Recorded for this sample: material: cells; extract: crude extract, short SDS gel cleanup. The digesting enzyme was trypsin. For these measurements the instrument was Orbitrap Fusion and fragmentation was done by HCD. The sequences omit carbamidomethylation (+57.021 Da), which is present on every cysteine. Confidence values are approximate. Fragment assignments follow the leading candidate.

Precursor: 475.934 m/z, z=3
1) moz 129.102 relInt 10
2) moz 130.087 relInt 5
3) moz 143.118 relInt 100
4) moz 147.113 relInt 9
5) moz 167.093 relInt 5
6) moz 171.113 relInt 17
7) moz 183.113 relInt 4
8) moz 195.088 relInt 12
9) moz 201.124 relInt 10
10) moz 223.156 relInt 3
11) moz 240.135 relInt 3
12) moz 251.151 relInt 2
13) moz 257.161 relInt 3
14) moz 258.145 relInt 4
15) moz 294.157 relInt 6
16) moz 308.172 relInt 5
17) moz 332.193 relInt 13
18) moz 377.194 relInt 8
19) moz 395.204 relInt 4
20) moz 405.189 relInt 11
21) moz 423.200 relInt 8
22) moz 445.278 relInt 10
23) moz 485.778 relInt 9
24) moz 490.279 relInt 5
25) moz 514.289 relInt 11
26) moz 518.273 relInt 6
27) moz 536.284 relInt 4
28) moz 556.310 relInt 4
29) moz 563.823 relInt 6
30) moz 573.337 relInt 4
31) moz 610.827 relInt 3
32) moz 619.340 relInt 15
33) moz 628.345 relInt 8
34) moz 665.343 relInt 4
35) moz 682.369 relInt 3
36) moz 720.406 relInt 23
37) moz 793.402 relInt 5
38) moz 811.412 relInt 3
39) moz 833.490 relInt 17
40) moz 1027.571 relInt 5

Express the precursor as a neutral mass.
It comes to 1424.780 Da, via (m/z − 1.00728) × 3.

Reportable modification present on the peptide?
Modifications to report: none.

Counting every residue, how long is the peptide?
Peptide length = 13 residues.

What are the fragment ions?
mz,ion
147.113,y1
332.193,y3
445.278,y4
573.337,y5
720.406,y6
833.490,y7
485.778,y8++
1027.571,y9
514.289,y9++
563.823,y10++
628.345,y11++
171.113,b2
129.102,y1-H2O
130.087,y1-NH3
257.161,y2-H2O
258.145,y2-NH3
556.310,y5-NH3
619.340,y11-H2O++
143.118,a2
167.093,internal-GH-CO
195.088,internal-GH
223.156,internal-HI-CO
251.151,internal-HI
294.157,internal-VGH
308.172,internal-GHI
423.200,internal-EVGH

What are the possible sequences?
1. GIEVGHIFQLGQK (99%)

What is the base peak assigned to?
You are looking at a2 at m/z 143.118, which corresponds to the first 2 residues (GI), charge 1+, minus CO.